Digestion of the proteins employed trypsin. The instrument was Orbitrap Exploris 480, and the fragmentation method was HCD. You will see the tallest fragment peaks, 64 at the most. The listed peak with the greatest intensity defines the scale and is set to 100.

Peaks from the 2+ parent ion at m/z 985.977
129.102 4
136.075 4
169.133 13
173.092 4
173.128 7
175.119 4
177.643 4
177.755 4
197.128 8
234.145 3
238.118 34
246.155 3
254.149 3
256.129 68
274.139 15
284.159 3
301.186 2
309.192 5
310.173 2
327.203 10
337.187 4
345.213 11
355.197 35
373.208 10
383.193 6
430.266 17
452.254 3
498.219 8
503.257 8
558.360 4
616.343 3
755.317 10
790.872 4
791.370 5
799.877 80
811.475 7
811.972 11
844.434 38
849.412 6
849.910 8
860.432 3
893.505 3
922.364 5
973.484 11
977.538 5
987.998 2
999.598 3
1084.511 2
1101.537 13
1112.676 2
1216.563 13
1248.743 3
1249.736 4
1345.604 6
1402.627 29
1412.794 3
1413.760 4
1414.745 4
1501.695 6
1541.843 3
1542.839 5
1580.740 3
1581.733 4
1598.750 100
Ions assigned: 169.133: internal-VP-28, 173.092: b2, 175.119: y1, 197.128: internal-VP, 246.155: y2, 254.149: internal-PVG, 256.129: b3-18, 274.139: b3, 345.213: a4, 355.197: b4-18, 373.208: b4, 383.193: internal-PVGE, 452.254: b5-18, 498.219: internal-PVGED, 503.257: y4, 616.343: y5, 790.872: y14-18(2+), 791.370: y14-17(2+), 799.877: y14(2+), 844.434: y7, 849.412: y15(2+), 849.910: y15(2+) iso1, 973.484: y8, 1084.511: y9-17, 1101.537: y9, 1216.563: y10, 1345.604: y11, 1402.627: y12, 1501.695: y13, 1581.733: y14-17, 1598.750: y14
Shortlist:
  ATTVPVGEDQEPMLEQAR [firm, 99%]
Theoretical neutral mass: 1969.9415 Da; Backbone bonds with an ion: 14 of 17; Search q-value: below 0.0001; Residues the ladder does not order: A1-T2, P12-M13, E15-Q16
Probably co-isolated: VSYPIYHINNIVKPVSK, 2+, precursor 986.05. Ions: 234.145: y2, 430.266: y4, 558.360: y5, 860.432: b7, 1248.743: y11, 1413.760: b12, 1541.843: b13